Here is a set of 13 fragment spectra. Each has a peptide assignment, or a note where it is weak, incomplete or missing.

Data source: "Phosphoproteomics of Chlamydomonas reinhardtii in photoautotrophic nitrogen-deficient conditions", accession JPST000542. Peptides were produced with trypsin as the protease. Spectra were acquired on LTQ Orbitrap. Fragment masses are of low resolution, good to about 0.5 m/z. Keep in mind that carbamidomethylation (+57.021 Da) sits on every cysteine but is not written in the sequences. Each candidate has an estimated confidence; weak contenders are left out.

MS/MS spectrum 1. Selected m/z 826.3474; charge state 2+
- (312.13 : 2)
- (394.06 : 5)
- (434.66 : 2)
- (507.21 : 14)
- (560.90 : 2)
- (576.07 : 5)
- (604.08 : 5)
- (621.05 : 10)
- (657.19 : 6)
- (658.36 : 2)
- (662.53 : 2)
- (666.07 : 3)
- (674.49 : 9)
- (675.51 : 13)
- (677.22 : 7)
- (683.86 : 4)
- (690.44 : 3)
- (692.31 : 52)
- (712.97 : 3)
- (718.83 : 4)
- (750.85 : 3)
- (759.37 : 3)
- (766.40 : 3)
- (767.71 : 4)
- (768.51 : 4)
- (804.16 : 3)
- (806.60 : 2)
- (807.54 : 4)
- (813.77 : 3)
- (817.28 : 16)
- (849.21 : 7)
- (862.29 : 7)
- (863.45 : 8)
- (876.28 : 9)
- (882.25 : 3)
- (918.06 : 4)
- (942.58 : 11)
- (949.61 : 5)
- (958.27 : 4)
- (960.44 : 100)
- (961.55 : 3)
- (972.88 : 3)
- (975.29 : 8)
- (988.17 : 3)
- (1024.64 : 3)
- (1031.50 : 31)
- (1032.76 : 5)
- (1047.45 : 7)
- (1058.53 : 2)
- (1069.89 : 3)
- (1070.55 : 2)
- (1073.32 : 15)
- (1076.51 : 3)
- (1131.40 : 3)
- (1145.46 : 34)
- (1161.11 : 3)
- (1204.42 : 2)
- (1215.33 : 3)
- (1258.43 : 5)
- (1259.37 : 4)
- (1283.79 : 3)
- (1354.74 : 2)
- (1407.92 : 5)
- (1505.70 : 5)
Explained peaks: {"y4": 576.07, "y5 +T": 677.22, "y7 +GE": 863.45, "y8 +P": 960.44, "y9 +A": 1031.50, "y10 +N": 1145.46, "y11 +L": 1258.43, "b3 +DDY": 394.06, "b4 +L": 507.21, "b6 +NA": 692.31, "b9 +PGE": 975.29, "b10 +T": 1076.51, "b13 +YS[+79.9663]V": 1505.70, "y8-H3PO4": 862.29, "y8-H2O": 942.58, "y10-H3PO4": 1047.45, "b5-NH3": 604.08, "b6-H2O": 674.49, "b6-NH3": 675.51, "b9-NH3": 958.27, "b10-H2O": 1058.53, "b5 or y11-H2O²⁺": 621.05, "prec-H2O²⁺": 817.28, "y8+i": 961.55, "y11+i": 1259.37}
Possible sequences:
- DDYLNAPGETYS[+79.9663]VK 0.75
- DDYLNAPGETY[+79.9663]SVK 0.20
The peaks do not settle the modification site.

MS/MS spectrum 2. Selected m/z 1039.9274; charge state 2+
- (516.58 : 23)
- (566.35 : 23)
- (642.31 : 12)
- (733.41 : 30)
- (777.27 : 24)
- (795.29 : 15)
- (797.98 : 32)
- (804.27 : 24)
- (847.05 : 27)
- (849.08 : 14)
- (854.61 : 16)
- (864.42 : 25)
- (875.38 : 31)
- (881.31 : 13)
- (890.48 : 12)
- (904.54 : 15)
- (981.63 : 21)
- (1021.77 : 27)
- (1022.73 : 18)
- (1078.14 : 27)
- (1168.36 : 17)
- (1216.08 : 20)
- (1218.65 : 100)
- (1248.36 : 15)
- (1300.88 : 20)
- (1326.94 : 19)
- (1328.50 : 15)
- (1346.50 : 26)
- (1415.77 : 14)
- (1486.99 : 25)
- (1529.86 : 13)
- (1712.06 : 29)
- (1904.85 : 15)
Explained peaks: {"y4": 566.35, "y5 +S[+79.9663]": 733.41, "y6 +A": 804.27, "y7 +A": 875.38, "y10 +PVM[+15.9949]": 1218.65, "y13 +GSS[+79.9663]": 1529.86, "y14²⁺ +Y": 847.05, "b12": 1346.50, "b16": 1904.85, "y7-H3PO4": 777.27, "y14-H3PO4²⁺": 797.98, "y15-H3PO4²⁺": 854.61, "b12-H2O": 1328.50, "b13-H3PO4": 1415.77}
Possible sequences:
- SWLYGSS[+79.9663]PVM[+15.9949]AAS[+79.9663]PFFR 0.40
- SWLY[+79.9663]GSSPVM[+15.9949]AAS[+79.9663]PFFR 0.40
- SWLYGS[+79.9663]SPVM[+15.9949]AAS[+79.9663]PFFR 0.10
The peaks do not settle the modification site.

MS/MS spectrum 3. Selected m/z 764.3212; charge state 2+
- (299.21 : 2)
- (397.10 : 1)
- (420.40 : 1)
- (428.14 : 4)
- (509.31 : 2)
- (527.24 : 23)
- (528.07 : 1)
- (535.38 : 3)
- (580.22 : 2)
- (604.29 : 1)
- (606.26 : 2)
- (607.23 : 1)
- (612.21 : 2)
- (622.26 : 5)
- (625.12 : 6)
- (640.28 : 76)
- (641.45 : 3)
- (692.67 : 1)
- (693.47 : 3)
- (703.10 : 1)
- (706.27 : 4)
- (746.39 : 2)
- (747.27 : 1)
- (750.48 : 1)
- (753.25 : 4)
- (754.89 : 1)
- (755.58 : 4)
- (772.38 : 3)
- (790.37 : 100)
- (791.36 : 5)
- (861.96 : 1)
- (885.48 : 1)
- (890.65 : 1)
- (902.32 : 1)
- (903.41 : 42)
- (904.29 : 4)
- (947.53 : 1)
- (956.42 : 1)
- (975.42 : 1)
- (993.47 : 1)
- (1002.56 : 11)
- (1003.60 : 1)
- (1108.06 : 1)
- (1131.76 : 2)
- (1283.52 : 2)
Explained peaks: {"y4": 535.38, "y6 +SA": 693.47, "y7 +P": 790.37, "y8 +L": 903.41, "y9 +V": 1002.56, "b6": 625.12, "y7-H2O": 772.38, "b4-H3PO4": 299.21, "b5-H3PO4": 428.14, "b6-H3PO4": 527.24, "b7-H3PO4": 640.28, "b13-H3PO4": 1283.52, "prec-H2O²⁺": 755.58, "b6-H3PO4+i": 528.07, "b7-H3PO4+i": 641.45, "y7+i": 791.36, "y9+i": 1003.60}
Possible sequences:
- S[+79.9663]GGDEVLPSADSWK 0.99
Calculated mass: 1526.6290 Da
Cleavages seen: 5 of 13
Order taken from the database: S1-E5, S9-A10, D11-K14

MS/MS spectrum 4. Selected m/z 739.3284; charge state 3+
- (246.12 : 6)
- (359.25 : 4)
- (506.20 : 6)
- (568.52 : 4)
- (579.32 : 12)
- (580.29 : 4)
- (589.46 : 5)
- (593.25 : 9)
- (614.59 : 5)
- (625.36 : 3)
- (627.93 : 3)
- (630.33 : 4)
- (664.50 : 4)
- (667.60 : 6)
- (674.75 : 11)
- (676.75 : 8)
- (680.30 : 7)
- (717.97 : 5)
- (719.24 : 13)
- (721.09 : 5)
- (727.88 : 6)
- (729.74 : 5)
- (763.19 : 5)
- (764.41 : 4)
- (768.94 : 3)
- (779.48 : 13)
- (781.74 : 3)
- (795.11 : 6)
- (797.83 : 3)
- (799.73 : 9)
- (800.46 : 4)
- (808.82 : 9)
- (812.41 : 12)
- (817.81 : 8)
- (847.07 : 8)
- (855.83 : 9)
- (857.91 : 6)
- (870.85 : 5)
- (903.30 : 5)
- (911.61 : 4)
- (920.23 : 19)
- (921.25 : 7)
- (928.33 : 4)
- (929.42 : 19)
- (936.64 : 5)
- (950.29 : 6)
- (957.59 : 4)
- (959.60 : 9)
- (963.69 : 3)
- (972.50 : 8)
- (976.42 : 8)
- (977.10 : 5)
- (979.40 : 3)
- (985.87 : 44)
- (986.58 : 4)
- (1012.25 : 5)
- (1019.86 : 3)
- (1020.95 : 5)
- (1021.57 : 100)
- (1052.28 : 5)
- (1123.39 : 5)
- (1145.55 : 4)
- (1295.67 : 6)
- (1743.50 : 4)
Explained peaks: {"y2 +AR": 246.12, "y3 +L": 359.25, "y4 +M[+15.9949]": 506.20, "y5 +S": 593.25, "y6 +A": 664.50, "y7 +D": 779.48, "y19²⁺": 959.60, "b10": 1052.28, "b11 +A": 1123.39, "b13 +TA": 1295.67, "b15²⁺ +AA": 719.24, "b17²⁺ +DA": 812.41, "b18²⁺ +S": 855.83, "b19²⁺ +M[+15.9949]": 929.42, "b20²⁺ +L": 985.87, "b21²⁺ +A": 1021.57, "b14-H2O²⁺": 674.75, "b16-H3PO4²⁺": 727.88, "b18-H2O²⁺": 847.07, "b19-H2O²⁺": 920.23, "b21-H3PO4²⁺": 972.50}
Possible sequences:
- VAQPM[+15.9949]S[+79.9663]PSSAATAAADASM[+15.9949]LAR 0.35
- VAQPM[+15.9949]SPS[+79.9663]SAATAAADASM[+15.9949]LAR 0.30
- VAQPM[+15.9949]SPSS[+79.9663]AATAAADASM[+15.9949]LAR 0.20
The peaks do not settle the modification site.

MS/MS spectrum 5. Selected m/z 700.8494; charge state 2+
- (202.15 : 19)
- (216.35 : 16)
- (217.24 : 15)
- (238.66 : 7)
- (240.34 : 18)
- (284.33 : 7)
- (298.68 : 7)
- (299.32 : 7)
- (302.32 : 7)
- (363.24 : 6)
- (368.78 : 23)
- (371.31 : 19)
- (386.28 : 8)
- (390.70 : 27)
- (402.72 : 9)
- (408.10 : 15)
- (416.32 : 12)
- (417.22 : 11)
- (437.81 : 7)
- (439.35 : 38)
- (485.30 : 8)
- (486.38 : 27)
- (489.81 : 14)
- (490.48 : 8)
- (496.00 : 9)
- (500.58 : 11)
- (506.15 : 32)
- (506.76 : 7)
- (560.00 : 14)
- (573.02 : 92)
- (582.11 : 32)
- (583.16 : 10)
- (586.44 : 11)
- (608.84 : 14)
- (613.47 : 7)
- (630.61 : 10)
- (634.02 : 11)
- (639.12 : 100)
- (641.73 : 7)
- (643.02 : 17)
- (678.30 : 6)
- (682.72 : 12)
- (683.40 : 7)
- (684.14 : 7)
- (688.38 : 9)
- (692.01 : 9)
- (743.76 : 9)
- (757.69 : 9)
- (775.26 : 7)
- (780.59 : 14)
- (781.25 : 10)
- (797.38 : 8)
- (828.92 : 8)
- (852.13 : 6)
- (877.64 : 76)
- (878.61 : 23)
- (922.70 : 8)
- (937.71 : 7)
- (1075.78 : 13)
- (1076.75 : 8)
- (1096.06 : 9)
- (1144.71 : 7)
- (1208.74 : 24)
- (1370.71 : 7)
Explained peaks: {"y3 +QLR": 416.32, "y5 +AV": 586.44, "y6 +P": 683.40, "y7 +P": 780.59, "y8 +P": 877.64, "y8²⁺": 439.35, "y9²⁺ +T": 489.81, "y10 +P": 1075.78, "y11-H3PO4": 1144.71, "y11-H3PO4²⁺": 573.02, "b5-H2O": 506.15, "b8-H2O": 797.38, "b12-H2O": 1208.74, "prec-H2O²⁺": 692.01, "y8+i": 878.61, "y10+i": 1076.75}
Possible sequences:
- GTS[+79.9663]PTPPPAVQLR 0.85
- GT[+79.9663]SPTPPPAVQLR 0.15
The peaks do not settle the modification site.
Calculated mass: 1399.6861 Da
Cleavages seen: 7 of 12
Order taken from the database: G1-S3, A9-V10, Q11-R13

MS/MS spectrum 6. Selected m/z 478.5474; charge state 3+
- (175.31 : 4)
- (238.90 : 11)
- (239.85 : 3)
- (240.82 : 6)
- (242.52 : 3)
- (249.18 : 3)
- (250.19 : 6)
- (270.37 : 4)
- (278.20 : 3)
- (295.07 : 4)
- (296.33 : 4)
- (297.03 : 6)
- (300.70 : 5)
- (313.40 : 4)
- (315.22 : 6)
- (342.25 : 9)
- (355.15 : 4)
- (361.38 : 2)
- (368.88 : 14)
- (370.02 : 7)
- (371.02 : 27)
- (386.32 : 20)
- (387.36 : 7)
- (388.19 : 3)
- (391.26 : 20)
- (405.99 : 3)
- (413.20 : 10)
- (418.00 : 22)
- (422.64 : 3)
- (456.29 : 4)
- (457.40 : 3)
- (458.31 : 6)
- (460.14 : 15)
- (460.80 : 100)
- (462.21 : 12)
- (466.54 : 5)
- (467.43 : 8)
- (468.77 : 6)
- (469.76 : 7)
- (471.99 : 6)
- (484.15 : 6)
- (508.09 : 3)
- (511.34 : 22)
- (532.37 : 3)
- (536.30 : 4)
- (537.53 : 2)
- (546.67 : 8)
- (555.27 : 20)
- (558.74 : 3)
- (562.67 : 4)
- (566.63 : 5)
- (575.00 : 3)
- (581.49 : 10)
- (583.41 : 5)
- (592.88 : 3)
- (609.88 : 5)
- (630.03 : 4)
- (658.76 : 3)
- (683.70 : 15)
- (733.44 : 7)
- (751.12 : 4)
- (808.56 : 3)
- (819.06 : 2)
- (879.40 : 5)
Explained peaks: {"y1 +R": 175.31, "y3 +AS[+79.9663]": 413.20, "y4 +A": 484.15, "y5 +A": 555.27, "b2 +RI": 270.37, "b7": 808.56, "b8 +A": 879.40, "b10²⁺ +AA": 511.34, "b11²⁺ +A": 546.67, "y3-H3PO4": 315.22, "y4-H3PO4": 386.32, "b8-H3PO4²⁺": 391.26, "b10-H3PO4²⁺": 462.21, "b12-H3PO4²⁺": 581.49, "y2 or y7²⁺": 342.25}
Possible sequences:
- RISNS[+79.9663]LGAAAAS[+79.9663]R 0.50
- RIS[+79.9663]NSLGAAAAS[+79.9663]R 0.45
The peaks do not settle the modification site.

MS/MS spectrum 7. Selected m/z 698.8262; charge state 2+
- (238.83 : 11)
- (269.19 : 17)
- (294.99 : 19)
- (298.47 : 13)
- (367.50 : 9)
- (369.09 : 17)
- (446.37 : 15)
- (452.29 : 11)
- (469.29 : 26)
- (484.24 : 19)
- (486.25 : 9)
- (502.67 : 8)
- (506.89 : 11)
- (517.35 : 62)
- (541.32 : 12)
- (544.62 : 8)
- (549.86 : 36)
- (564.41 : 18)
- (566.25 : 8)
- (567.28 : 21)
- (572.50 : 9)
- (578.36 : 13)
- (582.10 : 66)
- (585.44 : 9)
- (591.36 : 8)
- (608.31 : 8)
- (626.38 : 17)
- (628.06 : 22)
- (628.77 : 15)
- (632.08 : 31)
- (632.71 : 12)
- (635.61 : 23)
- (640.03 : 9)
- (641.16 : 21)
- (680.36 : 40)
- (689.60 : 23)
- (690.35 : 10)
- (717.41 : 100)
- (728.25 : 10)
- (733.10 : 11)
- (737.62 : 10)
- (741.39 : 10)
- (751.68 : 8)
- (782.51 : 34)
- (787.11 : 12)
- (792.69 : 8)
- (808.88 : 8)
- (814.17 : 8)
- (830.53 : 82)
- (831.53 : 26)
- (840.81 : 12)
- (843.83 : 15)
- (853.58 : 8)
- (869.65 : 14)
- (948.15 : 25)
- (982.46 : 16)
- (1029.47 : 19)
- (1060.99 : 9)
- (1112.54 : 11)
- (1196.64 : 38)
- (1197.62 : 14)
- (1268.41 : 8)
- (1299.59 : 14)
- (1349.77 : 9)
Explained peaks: {"y4": 446.37, "y5 +A": 517.35, "y7 +AE": 717.41, "y8 +L": 830.53, "y10 +QA": 1029.47, "y11 +S[+79.9663]": 1196.64, "b5": 567.28, "b6 +L": 680.36, "y11-H3PO4²⁺": 549.86, "b5-H3PO4": 469.29, "b8-H3PO4": 782.51, "b9-H3PO4": 853.58, "b10-H3PO4": 982.46, "y8+i": 831.53}
Possible sequences:
- TVS[+79.9663]QALAEAEAAR 0.80
- T[+79.9663]VSQALAEAEAAR 0.20
The peaks do not settle the modification site.

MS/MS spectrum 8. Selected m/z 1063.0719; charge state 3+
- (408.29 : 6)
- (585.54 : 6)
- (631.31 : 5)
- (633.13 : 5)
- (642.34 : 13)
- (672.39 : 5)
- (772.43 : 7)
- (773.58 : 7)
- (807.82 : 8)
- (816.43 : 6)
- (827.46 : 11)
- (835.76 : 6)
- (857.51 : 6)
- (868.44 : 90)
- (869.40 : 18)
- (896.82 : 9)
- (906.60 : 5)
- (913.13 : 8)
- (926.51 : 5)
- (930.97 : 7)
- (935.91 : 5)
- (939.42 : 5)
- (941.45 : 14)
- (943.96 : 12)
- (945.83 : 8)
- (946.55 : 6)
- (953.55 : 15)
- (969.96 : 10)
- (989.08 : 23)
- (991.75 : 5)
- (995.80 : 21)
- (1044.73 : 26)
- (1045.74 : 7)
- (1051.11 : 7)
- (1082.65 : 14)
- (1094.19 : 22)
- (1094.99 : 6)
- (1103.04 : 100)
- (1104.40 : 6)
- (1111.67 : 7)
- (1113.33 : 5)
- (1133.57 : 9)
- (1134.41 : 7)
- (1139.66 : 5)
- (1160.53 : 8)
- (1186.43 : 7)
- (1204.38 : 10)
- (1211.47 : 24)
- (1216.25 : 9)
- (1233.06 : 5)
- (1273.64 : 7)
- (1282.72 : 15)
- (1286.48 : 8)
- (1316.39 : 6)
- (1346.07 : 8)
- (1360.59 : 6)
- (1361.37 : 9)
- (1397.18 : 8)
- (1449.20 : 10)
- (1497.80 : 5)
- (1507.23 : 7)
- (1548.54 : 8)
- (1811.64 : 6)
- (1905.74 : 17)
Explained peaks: {"y5": 642.34, "y7 +PE": 868.44, "y9 +VD": 1082.65, "y10 +E": 1211.47, "y11 +A": 1282.72, "y16": 1811.64, "y24²⁺": 1316.39, "b11": 1133.57, "b12 +A": 1204.38, "b13²⁺ +G": 631.31, "b16 +DGD": 1548.54, "b18²⁺ +DE": 896.82, "b19 +I": 1905.74, "b19²⁺": 953.55, "b20²⁺ +A": 989.08, "b22²⁺ +EV": 1103.04, "b25²⁺ +DPE": 1273.64, "b29²⁺": 1507.23, "b12-H2O": 1186.43, "b21-H2O²⁺": 1044.73, "b22-H2O²⁺": 1094.19, "b23-H3PO4²⁺": 1111.67, "y7+i": 869.40, "b11+i": 1134.41}
Possible sequences:
- [+42.0106]-ADSGPSS[+79.9663]SAHNAGDGDDEIAEVDPEGSYCR 0.30
- [+42.0106]-ADSGPS[+79.9663]SSAHNAGDGDDEIAEVDPEGSYCR 0.25
- [+42.0106]-ADSGPSSS[+79.9663]AHNAGDGDDEIAEVDPEGSYCR 0.25
- [+42.0106]-ADS[+79.9663]GPSSSAHNAGDGDDEIAEVDPEGSYCR 0.20
The peaks do not settle the modification site.

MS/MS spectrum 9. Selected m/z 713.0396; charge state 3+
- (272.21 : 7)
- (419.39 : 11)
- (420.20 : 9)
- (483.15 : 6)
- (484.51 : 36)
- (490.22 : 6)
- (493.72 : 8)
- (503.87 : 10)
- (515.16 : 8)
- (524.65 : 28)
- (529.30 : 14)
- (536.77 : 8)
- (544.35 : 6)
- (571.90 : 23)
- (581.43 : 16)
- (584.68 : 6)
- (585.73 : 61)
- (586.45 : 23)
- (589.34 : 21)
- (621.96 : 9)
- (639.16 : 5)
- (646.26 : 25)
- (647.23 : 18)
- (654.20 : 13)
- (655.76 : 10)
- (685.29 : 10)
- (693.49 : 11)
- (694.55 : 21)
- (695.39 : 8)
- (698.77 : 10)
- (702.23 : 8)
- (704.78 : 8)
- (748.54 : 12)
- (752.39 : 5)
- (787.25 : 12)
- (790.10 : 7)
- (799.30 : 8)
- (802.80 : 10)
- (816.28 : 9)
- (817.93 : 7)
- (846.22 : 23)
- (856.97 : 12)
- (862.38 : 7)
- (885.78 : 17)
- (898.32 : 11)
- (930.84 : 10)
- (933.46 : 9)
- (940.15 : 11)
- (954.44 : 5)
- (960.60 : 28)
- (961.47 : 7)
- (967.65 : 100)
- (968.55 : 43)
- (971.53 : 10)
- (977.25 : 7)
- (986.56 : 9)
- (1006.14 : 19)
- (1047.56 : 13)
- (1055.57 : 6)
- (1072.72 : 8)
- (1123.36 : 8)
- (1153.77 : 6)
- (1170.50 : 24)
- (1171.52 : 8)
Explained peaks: {"y8": 702.23, "y9 +P": 799.30, "y11 +PA": 967.65, "y11²⁺": 484.51, "y13²⁺ +PL": 589.34, "y14²⁺ +N": 646.26, "y17²⁺ +PAL": 787.25, "b10": 960.60, "b11²⁺ +P": 529.30, "b12 +L": 1170.50, "b12²⁺": 585.73, "b20²⁺": 898.32, "y8-NH3": 685.29, "b5-H2O": 490.22, "b9-H3PO4": 748.54, "b10-H3PO4": 862.38, "b12-H3PO4": 1072.72, "b12-H3PO4²⁺": 536.77, "b10+i": 961.47, "y11+i": 968.55, "b12+i": 1171.52}
Possible sequences:
- LS[+79.9663]IGGGPALNPLPAPGSASGPVK 0.90
Calculated mass: 2136.0980 Da
Cleavages seen: 8 of 22
Order taken from the database: L1-G6, P7-L9, P13-A14, G16-G20, P21-K23

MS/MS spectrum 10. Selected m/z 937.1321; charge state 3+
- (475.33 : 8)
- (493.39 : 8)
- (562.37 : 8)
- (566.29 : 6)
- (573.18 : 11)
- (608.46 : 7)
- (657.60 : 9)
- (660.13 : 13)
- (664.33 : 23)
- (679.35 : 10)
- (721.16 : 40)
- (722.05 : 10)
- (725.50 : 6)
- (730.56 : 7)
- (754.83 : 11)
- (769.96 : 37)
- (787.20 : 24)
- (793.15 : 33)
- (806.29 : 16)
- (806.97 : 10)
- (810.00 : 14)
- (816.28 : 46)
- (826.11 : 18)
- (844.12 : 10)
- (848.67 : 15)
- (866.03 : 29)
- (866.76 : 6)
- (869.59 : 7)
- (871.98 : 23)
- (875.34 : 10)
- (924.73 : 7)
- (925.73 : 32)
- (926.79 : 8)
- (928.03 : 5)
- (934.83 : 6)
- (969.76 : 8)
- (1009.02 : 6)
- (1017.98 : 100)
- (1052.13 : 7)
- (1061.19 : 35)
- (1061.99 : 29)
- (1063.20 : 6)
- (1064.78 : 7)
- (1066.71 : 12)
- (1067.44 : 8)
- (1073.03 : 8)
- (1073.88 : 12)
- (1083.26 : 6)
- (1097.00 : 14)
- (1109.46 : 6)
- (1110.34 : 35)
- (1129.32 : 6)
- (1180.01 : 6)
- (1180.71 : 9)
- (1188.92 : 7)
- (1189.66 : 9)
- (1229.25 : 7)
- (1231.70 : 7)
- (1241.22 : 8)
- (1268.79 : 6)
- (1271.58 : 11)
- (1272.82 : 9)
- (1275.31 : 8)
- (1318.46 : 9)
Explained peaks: {"y6": 664.33, "y12²⁺": 657.60, "y15²⁺ +PGA": 769.96, "y21²⁺": 1017.98, "y21³⁺": 679.35, "y22²⁺ +P": 1066.71, "y23²⁺ +S": 1110.34, "b14": 1271.58, "b23²⁺": 1073.88, "b28²⁺": 1318.46, "y6-H3PO4": 566.29, "y12-H3PO4²⁺": 608.46, "y17-H3PO4²⁺": 806.29, "y21-H2O²⁺": 1009.02, "y23-H3PO4²⁺": 1061.19, "b6-H2O": 573.18, "b24-H3PO4²⁺": 1073.03, "y15-H3PO4²⁺ or y14²⁺": 721.16, "y25³⁺ or y26-H3PO4³⁺": 793.15, "y20-H3PO4²⁺ or y19²⁺": 925.73}
Possible sequences:
- APS[+79.9663]PSASPSPAAGIPGAPLGLLRPPS[+79.9663]AGR 0.90
- APSPS[+79.9663]ASPSPAAGIPGAPLGLLRPPS[+79.9663]AGR 0.10
The peaks do not settle the modification site.
Calculated mass: 2808.3725 Da
Cleavages seen: 7 of 28
Order taken from the database: A1-A6, S9-I14, P15-A17, P18-R23, P24-G28

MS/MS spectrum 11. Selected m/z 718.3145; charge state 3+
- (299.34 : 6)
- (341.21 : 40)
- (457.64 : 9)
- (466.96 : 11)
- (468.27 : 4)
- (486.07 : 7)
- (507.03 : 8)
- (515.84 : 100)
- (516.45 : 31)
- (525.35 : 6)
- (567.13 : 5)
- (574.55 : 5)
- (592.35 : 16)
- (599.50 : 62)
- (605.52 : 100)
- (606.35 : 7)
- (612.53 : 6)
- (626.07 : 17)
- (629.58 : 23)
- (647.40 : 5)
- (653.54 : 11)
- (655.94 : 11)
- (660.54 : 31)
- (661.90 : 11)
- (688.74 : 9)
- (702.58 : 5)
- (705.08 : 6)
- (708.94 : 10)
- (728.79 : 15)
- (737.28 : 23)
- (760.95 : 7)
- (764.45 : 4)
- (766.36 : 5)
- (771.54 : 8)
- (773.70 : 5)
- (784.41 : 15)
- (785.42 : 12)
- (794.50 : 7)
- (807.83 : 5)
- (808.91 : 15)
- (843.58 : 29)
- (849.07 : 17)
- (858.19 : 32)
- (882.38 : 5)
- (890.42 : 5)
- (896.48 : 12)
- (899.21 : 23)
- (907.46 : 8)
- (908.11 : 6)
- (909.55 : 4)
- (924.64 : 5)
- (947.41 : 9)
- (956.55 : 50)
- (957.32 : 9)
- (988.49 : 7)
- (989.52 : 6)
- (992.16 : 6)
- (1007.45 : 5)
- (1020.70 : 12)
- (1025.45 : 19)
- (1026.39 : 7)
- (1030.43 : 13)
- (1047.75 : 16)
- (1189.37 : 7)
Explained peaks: {"y3 +PPK": 341.21, "y9": 1030.43, "y9²⁺": 515.84, "y14²⁺": 771.54, "y16²⁺ +GS": 843.58, "y18²⁺ +PE": 956.55, "y19²⁺ +A": 992.16, "y19³⁺": 661.90, "y20²⁺ +G": 1020.70, "b5": 468.27, "b6 +G": 525.35, "b9 +SDG": 784.41, "b15²⁺": 737.28, "y9-H3PO4²⁺": 466.96, "y16-H3PO4²⁺": 794.50, "b12-H3PO4": 1025.45, "b15-H3PO4²⁺": 688.74, "b18-H3PO4²⁺": 858.19, "b15-NH3²⁺ or b15-H2O²⁺": 728.79, "b12-H3PO4+i": 1026.39}
Possible sequences:
- LGAPEGSDGSAT[+79.9663]PPRAST[+79.9663]PPK 0.45
- LGAPEGSDGSAT[+79.9663]PPRAS[+79.9663]TPPK 0.25
- LGAPEGSDGS[+79.9663]ATPPRAST[+79.9663]PPK 0.15
- LGAPEGSDGS[+79.9663]ATPPRAS[+79.9663]TPPK 0.10
The peaks do not settle the modification site.

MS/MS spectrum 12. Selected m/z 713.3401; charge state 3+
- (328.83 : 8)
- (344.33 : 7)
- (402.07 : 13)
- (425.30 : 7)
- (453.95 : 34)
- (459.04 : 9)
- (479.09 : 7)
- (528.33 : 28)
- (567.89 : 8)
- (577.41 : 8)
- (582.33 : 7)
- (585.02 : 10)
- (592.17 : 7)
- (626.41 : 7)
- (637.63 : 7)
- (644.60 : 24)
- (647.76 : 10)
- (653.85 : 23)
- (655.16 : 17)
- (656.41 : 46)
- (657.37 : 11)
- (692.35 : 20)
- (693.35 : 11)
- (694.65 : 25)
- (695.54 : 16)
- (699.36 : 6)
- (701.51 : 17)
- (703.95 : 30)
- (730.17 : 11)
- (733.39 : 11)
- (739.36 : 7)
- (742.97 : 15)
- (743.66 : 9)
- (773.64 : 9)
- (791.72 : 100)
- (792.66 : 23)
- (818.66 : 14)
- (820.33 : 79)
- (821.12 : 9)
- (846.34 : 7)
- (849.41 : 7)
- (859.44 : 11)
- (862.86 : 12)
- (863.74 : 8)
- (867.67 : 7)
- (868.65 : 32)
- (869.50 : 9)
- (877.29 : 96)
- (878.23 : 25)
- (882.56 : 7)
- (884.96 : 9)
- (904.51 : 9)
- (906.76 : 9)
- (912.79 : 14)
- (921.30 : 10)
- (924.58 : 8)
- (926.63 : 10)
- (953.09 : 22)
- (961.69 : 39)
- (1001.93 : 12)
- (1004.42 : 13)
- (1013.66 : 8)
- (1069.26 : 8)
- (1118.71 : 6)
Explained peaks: {"y6": 656.41, "y6²⁺": 328.83, "y13²⁺": 694.65, "y14²⁺ +P": 742.97, "y15²⁺ +P": 791.72, "y15³⁺": 528.33, "y16²⁺ +G": 820.33, "y18²⁺ +AN": 912.79, "b10": 1004.42, "b17²⁺": 882.56, "b4-H3PO4": 402.07, "b5-H3PO4": 459.04, "b10-H3PO4²⁺ or y8²⁺": 453.95, "y17²⁺ or b18-H3PO4²⁺": 877.29, "y6+i": 657.37}
Possible sequences:
- M[+15.9949]S[+79.9663]ANGPPGPVLDLHPPSSLR 0.99
Calculated mass: 2137.0027 Da
Cleavages seen: 8 of 19
Order taken from the database: M1-S2, A3-N4, G8-V10, L11-H14, P15-S17, S18-R20

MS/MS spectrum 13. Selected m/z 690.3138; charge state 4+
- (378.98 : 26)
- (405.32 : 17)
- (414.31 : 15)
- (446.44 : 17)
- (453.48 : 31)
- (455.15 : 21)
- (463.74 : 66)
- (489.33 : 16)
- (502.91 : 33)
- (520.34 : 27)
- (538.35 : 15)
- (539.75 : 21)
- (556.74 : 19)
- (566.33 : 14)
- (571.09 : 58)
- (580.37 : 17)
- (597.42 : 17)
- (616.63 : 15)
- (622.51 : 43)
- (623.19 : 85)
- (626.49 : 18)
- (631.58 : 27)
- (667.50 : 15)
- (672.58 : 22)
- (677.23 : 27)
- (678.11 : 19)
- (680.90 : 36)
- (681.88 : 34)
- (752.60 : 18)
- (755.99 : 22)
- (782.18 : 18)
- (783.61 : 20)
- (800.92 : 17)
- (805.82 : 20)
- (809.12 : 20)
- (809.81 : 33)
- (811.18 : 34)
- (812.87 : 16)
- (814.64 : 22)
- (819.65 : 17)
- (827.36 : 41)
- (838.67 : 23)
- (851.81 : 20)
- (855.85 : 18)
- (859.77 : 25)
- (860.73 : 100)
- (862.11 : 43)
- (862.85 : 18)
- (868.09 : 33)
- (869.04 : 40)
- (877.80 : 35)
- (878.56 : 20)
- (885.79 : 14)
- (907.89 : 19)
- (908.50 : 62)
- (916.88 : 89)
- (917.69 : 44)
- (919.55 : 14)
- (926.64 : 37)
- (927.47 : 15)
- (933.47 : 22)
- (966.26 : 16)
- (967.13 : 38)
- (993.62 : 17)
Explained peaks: {"y8²⁺": 502.91, "y9²⁺ +A": 538.35, "y14²⁺": 809.81, "y15²⁺ +T": 860.73, "y16²⁺ +I": 916.88, "b9": 827.36, "b10 +V": 926.64, "b18²⁺": 877.80, "y16-H3PO4²⁺": 868.09, "b18-H2O²⁺": 869.04, "b10+i": 927.47}
Possible sequences:
- ATQQQAGAAVITNSQLTAS[+79.9663]M[+15.9949]DEEAAR 0.70
- ATQQQAGAAVITNSQLT[+79.9663]ASM[+15.9949]DEEAAR 0.10
The peaks do not settle the modification site.